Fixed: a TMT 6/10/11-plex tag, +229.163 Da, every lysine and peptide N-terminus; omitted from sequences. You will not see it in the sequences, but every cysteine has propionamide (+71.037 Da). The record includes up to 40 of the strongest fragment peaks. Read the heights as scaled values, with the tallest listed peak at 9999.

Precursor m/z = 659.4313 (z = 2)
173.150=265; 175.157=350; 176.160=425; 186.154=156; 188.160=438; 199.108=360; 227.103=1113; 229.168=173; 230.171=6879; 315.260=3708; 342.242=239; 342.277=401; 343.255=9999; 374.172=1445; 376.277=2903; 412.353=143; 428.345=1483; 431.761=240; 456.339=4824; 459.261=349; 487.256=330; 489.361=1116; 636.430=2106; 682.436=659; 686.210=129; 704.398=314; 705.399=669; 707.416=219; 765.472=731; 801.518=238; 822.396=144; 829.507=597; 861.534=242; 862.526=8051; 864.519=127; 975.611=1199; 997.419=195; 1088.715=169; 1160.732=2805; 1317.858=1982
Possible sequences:
* LIPEFIK, 0.99
Modifications: only the fixed ones
Monoisotopic mass: 1316.8474 Da
Precursor mass error: +0.5 ppm
Matched intensity: 85%
Backbone bonds with an ion: 6 of 6
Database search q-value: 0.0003
Source protein: Raftlin (Rftn1, Q6A0D4)
Protein positions: 140-146
Measured neutral mass: 1316.848 Da
Ion assignments: y1 at 376.28; y2 at 489.36; y3 at 636.43; y4 at 765.47; y5 at 862.53; y6 at 975.61; b1 at 343.26; b2 at 456.34; b4 at 682.44; b5 at 829.51; a1 at 315.26; a2 at 428.35; p at 1317.86; int PE-CO at 199.11; int PE at 227.10; int PEF at 374.17; int IPEF at 487.26; tag ion at 230.17

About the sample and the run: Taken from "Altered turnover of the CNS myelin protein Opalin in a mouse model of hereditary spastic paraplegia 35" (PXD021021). Organism: Mus musculus. Experimental condition: material: brain myelin; mixed conditions: wild type and FA2H knockout at 6, 13 and 17 months. Protein cleavage by trypsin. Instrument = LTQ Orbitrap Velos. Multiply charged fragments may be listed at their singly charged m/z, since the data were charge-deconvoluted.